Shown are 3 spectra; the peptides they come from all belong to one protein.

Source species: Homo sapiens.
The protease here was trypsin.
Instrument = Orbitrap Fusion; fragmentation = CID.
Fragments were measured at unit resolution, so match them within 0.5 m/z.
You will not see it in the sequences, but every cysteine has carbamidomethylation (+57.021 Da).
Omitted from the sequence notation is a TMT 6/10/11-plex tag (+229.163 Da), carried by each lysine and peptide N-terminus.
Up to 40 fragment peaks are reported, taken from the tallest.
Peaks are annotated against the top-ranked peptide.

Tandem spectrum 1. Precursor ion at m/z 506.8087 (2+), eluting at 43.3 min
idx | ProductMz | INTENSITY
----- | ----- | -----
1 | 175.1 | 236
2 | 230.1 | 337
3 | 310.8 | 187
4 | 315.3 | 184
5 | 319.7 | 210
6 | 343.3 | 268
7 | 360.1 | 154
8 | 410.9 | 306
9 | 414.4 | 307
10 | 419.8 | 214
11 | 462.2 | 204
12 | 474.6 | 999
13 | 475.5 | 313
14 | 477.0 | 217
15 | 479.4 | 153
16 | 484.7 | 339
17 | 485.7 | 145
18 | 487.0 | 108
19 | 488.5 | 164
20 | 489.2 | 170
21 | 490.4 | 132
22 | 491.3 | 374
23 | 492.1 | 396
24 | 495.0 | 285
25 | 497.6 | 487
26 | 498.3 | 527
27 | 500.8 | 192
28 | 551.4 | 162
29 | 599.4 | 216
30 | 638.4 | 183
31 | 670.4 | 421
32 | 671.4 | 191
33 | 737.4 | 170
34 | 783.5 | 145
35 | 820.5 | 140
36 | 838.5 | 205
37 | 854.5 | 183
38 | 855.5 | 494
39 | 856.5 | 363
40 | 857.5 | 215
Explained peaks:
175.1 → y1
315.3 → a1
319.7 → b4^2
343.3 → b1
414.4 → b2
419.8 → b6^2
462.2 → y4
498.3 → precursor-H2O^2
551.4 → b3
599.4 → y5
638.4 → b4
670.4 → y6
671.4 → y6 13C
737.4 → b5
820.5 → b6-H2O
838.5 → b6
Matches:
* LAHSVTR 0.99

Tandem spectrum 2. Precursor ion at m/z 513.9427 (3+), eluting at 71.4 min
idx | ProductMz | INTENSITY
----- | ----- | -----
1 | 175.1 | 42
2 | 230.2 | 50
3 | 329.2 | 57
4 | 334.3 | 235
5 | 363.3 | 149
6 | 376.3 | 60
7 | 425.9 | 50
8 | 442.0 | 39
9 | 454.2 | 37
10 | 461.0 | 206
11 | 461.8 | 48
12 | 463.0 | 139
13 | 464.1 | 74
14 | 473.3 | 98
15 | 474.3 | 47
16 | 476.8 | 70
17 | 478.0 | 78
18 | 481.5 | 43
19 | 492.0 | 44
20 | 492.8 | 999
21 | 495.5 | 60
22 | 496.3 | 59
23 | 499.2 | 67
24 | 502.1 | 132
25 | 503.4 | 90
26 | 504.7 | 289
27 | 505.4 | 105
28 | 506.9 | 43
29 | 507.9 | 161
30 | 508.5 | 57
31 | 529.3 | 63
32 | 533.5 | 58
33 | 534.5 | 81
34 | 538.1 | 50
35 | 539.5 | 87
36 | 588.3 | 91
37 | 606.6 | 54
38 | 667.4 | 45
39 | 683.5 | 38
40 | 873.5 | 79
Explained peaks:
175.1 → y1
329.2 → b1
363.3 → y6^2
473.3 → y4
476.8 → b6^2
507.9 → precursor-H2O^3
534.5 → b7^2
539.5 → b3
588.3 → y5
606.6 → y10^2
683.5 → b10^2
Matches:
* VPLM[+15.9949]EHDNIAR 0.98

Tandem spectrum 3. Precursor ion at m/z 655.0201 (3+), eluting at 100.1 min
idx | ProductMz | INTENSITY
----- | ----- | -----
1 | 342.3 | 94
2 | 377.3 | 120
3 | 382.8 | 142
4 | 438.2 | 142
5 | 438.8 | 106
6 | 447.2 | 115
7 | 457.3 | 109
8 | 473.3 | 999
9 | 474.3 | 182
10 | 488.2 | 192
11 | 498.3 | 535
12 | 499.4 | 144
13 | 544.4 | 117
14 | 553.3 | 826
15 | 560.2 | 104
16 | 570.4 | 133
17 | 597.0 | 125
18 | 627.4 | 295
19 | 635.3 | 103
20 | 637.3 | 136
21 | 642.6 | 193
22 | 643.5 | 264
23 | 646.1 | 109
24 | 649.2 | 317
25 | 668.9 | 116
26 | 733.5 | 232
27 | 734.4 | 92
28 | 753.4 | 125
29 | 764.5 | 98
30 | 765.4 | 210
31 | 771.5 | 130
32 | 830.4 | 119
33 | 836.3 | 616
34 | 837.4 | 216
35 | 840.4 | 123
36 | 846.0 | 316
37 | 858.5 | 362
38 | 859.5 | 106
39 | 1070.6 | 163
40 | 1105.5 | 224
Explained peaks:
382.8 → y6^2
447.2 → y7^2
457.3 → b2
498.3 → y4
499.4 → y4 13C
544.4 → y9-H2O^2
553.3 → y9^2
570.4 → b3
597.0 → y10^2
627.4 → y5
649.2 → precursor-H2O^3
668.9 → b10^2
733.5 → b11^2
753.4 → b5-H2O
764.5 → y6
771.5 → b5
840.4 → b6-H2O
858.5 → b6
859.5 → b6 13C
1070.6 → b8
1105.5 → y9
Matches:
* LNINSSPDEHEPLLR 0.99

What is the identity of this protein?
Bone morphogenetic protein receptor type-2 (BMPR2, Q13873).

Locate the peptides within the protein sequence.
VPLMEHDNIAR (249-259), LAHSVTR (304-310), LNINSSPDEHEPLLR (858-872).

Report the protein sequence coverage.
Sequence coverage is 3% (33 of 1038 residues).